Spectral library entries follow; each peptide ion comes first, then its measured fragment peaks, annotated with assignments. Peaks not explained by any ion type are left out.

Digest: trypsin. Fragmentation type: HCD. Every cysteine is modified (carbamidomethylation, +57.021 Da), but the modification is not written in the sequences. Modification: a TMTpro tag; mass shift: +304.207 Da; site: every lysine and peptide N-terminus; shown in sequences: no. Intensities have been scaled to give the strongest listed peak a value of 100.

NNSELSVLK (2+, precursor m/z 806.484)
305.215	34 = tag ion
391.262	5 = a1
419.258	31 = b1
451.320	100 = y1
505.305	8 = a2
533.301	24 = b2
564.405	79 = y2
592.339	7 = a3
620.333	23 = b3
663.473	31 = y3
721.381	14 = a4
731.372	5 = b4-H2O
732.349	6 = b4-NH3
749.376	81 = b4
750.505	51 = y4
797.479	11 = precursor-H2O++
797.969	24 = precursor-NH3++
834.465	12 = a5
845.432	6 = b5-NH3
862.460	58 = b5
863.589	29 = y5
921.498	6 = a6
931.480	25 = b6-H2O
932.470	8 = b6-NH3
949.492	69 = b6
992.635	9 = y6
1020.567	10 = a7
1030.550	41 = b7-H2O
1048.561	51 = b7
1079.663	16 = y7
1161.645	42 = b8
1193.712	10 = y8
Chance of being right: 99%

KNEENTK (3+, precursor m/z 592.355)
305.215	100 = tag ion
369.262	33 = b1++
426.284	21 = b2++
451.320	94 = y1
490.805	30 = b3++
552.368	73 = y2
555.326	37 = b4++
612.348	34 = b5++
662.872	20 = b6++
666.411	78 = y3
795.454	63 = y4
924.495	30 = y5
1038.540	67 = y6
1223.691	20 = b5
Chance of being right: 99%

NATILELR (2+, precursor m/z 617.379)
102.055	5 = imm E
112.087	5 = imm R-NH3
158.093	15 = y1-NH3
175.119	65 = y1
215.139	5 = TI internal
243.134	8 = LE internal
271.177	15 = y2-NH3
288.203	100 = y2
305.215	6 = tag ion
356.218	4 = ILE internal
400.220	3 = y3-NH3
417.246	5 = y3
419.258	13 = b1
490.295	11 = b2
513.304	4 = y4-NH3
530.331	6 = y4
573.333	10 = b3-H2O
591.343	34 = b3
608.376	3 = precursor-H2O++
608.865	3 = precursor-NH3++
643.415	6 = y5
676.432	6 = a4
686.416	6 = b4-H2O
704.427	43 = b4
744.463	5 = y6
815.498	9 = y7
817.511	20 = b5
918.559	3 = a6
946.554	24 = b6
Chance of being right: 99%

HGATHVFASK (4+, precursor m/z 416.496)
110.072	100 = imm H
120.081	71 = imm F
191.118	6 = FA-CO internal
211.119	9 = TH-CO internal
219.113	2 = FA internal
219.149	3 = VF-CO internal
221.641	8 = b1++
239.114	2 = TH internal
247.144	1 = VF internal
250.151	6 = b2++
270.151	5 = b5+++
285.670	6 = b3++
305.215	11 = tag ion
327.188	10 = b4-H2O++
336.194	5 = b4++
367.173	3 = GATH internal
395.718	15 = b5-H2O++
404.723	36 = b5++
414.279	2 = a1
442.274	8 = b1
451.320	22 = y1
454.258	6 = b6++
499.295	6 = b2
520.342	2 = y2-H2O
538.353	34 = y2
542.338	5 = a3
570.333	23 = b3
591.380	2 = y3-H2O
609.390	23 = y3
643.385	4 = a4
653.370	25 = b4-H2O
671.380	35 = b4
756.458	7 = y4
808.439	1 = b5
Chance of being right: 99%

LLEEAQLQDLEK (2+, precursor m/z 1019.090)
305.215	53 = tag ion
390.304	37 = a1
418.299	100 = b1
451.320	87 = y1
531.383	41 = b2
580.363	34 = y2
660.425	38 = b3
693.447	45 = y3
761.475	8 = a4
789.468	54 = b4
808.474	34 = y4
860.505	41 = b5
919.508	7 = y5-NH3
936.533	31 = y5
960.569	9 = a6
988.564	58 = b6
1010.080	9 = precursor-H2O++
1049.615	26 = y6
1101.650	30 = b7
1177.672	11 = y7
1229.704	14 = b8
1248.713	19 = y8
1344.736	33 = b9
1377.753	13 = y9
1457.822	11 = b10
1506.793	9 = y10
1586.866	12 = b11
1619.883	12 = y11
Chance of being right: 99%